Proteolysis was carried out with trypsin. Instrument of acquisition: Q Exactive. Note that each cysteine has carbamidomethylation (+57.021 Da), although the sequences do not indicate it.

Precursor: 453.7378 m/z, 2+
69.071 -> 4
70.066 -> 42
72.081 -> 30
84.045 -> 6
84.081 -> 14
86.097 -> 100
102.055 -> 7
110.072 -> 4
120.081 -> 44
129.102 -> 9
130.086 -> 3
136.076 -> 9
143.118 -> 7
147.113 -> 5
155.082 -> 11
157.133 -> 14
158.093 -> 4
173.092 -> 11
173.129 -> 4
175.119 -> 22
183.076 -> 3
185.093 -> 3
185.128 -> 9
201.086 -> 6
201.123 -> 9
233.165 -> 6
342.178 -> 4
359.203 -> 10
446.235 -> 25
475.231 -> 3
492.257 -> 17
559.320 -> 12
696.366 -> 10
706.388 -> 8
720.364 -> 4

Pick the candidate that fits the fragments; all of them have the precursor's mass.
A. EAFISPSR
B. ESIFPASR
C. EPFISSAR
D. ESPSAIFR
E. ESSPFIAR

The answer is A. b and y ions that find a matching peak: 6 for A, 1 for B, 1 for C, 1 for D and 1 for E.

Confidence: firm
Annotation: 86.097: imm(L/I); 120.081: imm(F); 70.066: imm(P); 446.235: y_4; 175.119: y_1; 559.320: y_5; 173.092: a_2; 359.203: y_3; 201.123: int IS; 706.388: y_6; 102.055: a_1; 84.045: imm(E-18); 201.086: b_2; 173.129: int IS-28; 342.178: y_3-17; 158.093: y_1-17; 185.093: int SP; 183.076: b_2-18